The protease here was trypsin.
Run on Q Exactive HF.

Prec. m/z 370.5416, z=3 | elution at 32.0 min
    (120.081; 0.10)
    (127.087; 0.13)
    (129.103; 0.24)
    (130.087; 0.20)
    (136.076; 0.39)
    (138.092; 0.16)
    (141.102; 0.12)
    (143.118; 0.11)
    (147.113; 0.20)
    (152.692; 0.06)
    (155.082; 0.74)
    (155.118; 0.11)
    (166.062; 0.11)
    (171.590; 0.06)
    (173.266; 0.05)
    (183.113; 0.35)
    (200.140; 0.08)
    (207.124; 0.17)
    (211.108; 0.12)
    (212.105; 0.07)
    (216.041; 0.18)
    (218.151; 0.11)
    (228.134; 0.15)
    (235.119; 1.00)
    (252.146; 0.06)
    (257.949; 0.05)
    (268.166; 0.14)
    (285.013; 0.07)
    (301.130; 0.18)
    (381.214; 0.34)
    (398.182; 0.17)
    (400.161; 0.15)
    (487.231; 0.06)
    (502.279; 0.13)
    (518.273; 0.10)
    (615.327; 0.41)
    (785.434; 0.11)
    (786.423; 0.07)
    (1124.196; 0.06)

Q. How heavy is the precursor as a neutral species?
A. In daltons, 1108.603, from (m/z − 1.00728) × 3.

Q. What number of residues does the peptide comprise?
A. Residues: 10.

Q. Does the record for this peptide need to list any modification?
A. Modifications to report: none.

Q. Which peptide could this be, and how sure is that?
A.
  INPGLPHYAK | very strong, 99%

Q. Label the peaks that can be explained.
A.
  147.113 y1
  218.151 y2
  381.214 y3
  518.273 y4
  615.327 y5
  785.434 y7
  228.134 b2
  129.103 y1-H2O
  130.087 y1-NH3
  211.108 b2-NH3
  200.140 a2
  268.166 PGL internal
  398.182 PHY internal
  502.279 PGLPH internal
  136.076 immonium Y

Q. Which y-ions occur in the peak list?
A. y1, y2, y3, y4, y5 and y7.

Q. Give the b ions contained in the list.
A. b2.

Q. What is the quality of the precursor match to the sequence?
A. The m/z should be 370.5416 in theory, so the error is 0.0 ppm.